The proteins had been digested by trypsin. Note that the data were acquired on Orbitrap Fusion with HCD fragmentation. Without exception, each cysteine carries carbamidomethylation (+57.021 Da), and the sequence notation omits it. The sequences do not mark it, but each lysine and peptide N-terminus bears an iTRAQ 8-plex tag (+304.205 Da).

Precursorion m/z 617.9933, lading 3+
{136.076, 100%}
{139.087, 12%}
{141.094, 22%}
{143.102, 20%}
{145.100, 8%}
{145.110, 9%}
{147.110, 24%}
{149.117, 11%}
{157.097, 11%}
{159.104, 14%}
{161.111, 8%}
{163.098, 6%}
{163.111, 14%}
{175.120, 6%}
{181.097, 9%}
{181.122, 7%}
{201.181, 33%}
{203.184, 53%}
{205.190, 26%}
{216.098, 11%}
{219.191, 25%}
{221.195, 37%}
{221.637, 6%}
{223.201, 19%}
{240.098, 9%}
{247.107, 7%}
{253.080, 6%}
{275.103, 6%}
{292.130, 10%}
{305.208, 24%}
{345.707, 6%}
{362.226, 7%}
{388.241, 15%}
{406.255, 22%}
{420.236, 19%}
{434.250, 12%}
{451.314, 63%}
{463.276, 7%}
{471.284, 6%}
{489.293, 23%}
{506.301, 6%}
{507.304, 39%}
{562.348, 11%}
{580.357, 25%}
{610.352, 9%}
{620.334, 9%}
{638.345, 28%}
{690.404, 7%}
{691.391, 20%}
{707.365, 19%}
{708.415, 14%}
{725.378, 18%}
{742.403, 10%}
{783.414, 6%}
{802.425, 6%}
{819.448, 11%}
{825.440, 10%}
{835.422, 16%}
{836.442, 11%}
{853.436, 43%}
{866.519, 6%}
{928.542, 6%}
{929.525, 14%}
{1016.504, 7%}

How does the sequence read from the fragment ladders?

Precursor m/z 617.9933 at 3+ works out to 1850.958 Da neutral mass.

Stepping through the y ions from the C-terminus, beginning from water plus a proton (19.018):
y1 451.314: +432.296 = K(+304.21)
y2 580.357: +129.043 = E
y3 708.415: +128.058 = Q
End of the y ladder to MH+: 1143.55 = a gap that this step does not resolve

b series, reading in from the N-terminus, initial value a proton (1.007):
b1 406.255: +405.248 = T with the terminal +304.21
b2 507.304: +101.049 = T
b3 638.345: +131.041 = M
b4 725.378: +87.033 = S
b5 853.436: +128.058 = Q
b6 1016.504: +163.068 = Y

The complement of y 708.415 lies 128.05 from b 1016.504: Q

The peptide comes out as TTMSQYQQEK, calculated mass 1850.966 Da.

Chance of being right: 99%
Annotation: imm(Y) at 136.076, y1 at 451.314, b5 at 853.436, b2 at 507.304, b3 at 638.345, y2 at 580.357, b2-H2O at 489.293, b1 at 406.255, y3-NH3 at 691.391, b4-H2O at 707.365, b4 at 725.378, b5-H2O at 835.422, y3 at 708.415, y2-H2O at 562.348, internal SQ at 216.098, y4-NH3 at 819.448, internal QY at 292.130, a5 at 825.440, a3 at 610.352, b3-H2O at 620.334, y3-H2O at 690.404, b6 at 1016.504, y3-H2O++ at 345.707